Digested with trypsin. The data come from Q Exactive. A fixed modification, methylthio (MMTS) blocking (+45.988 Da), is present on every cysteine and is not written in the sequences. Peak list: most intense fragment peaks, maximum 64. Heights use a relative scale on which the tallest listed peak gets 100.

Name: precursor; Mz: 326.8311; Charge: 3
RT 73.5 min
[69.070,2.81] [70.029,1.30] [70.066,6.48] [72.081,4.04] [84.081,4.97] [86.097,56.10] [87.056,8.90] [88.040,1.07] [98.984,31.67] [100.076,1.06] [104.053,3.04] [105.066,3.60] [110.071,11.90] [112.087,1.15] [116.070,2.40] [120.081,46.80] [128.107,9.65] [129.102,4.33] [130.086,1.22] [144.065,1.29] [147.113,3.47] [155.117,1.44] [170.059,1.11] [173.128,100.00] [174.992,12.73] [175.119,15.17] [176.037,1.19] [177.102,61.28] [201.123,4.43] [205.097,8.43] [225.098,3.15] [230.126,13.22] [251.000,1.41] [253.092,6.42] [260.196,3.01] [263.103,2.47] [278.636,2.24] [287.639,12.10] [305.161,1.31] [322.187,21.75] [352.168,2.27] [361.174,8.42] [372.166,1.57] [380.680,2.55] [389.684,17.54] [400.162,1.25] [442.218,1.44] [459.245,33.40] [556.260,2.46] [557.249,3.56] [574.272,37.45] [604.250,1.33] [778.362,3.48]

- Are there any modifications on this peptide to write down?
  No, none.

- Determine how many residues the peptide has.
  8 residues.

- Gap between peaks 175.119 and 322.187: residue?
  The two peaks differ by 147.068; this matches phenylalanine (F), residue mass 147.068.

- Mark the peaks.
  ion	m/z
a2	173.128
internal-GF-CO	177.102
immonium L/I	86.097
immonium F	120.081
y4	574.272
y3	459.245
y2	322.187
y6++	389.684
y1	175.119
y3++	230.126
y4++	287.639
immonium H	110.071
internal-GF	205.097
y5++	361.174
internal-DH	253.092
b2	201.123
y4-NH3	557.249
y6	778.362
internal-DH-CO	225.098
y6-H2O++	380.680
internal-FD	263.103
y4-H2O	556.260
y5-H2O++	352.168
y4-H2O++	278.636
y3-NH3	442.218
y2-NH3	305.161
internal-FDH	400.162
immonium R-NH3	112.087
immonium D	88.040

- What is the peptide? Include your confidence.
  #1 SIGFDHFR: 99%

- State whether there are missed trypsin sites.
  There are none.

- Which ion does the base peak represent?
  The peak at m/z 173.128 belongs to a2, i.e. the first 2 residues (SI), charge 1+, minus CO.